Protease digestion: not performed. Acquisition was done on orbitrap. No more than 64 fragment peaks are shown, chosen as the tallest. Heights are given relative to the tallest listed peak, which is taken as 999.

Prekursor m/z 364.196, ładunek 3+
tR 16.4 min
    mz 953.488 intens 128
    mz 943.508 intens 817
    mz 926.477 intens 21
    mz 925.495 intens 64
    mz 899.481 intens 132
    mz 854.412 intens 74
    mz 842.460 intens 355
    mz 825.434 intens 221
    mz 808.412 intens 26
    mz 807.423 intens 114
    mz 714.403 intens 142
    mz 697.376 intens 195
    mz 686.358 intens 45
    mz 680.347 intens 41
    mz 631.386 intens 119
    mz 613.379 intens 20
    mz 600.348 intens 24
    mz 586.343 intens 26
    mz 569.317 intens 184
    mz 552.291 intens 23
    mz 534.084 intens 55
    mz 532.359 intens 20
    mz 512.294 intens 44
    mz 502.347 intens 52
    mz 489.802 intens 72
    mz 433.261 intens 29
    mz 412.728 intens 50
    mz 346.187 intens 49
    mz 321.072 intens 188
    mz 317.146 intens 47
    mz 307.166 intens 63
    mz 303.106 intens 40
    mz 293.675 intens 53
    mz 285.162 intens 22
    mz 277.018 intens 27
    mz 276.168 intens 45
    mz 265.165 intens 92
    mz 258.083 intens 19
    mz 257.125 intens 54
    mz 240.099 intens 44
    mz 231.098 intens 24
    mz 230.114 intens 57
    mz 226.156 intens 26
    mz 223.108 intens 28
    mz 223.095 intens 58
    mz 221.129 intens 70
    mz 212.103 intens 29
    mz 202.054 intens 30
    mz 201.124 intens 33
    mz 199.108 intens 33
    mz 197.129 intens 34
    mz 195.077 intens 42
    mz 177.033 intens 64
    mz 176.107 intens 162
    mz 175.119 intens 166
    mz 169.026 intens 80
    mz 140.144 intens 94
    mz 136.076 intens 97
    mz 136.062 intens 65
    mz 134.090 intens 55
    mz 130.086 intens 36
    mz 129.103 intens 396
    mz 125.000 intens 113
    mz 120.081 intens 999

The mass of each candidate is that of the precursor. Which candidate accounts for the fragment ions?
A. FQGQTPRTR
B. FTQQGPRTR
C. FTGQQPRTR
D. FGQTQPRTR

Pick B, FTQQGPRTR.

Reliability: 0.99
Peak labels: 120.081 (imm F) | 175.119 (y1+) | 212.103 (int TQ-H2O) | 221.129 (a2+) | 230.114 (int TQ) | 257.125 (int QQ) | 265.165 (y4++) | 276.168 (y2+) | 285.162 (y5-NH3++) | 293.675 (y5++) | 412.728 (y7-H2O++) | 512.294 (y4-NH3+) | 569.317 (y5-NH3+) | 586.343 (y5+) | 697.376 (y6-NH3+) | 714.403 (y6+) | 825.434 (y7-NH3+) | 842.460 (y7+) | 925.495 (y8-H2O+) | 926.477 (y8-NH3+) | 943.508 (y8+)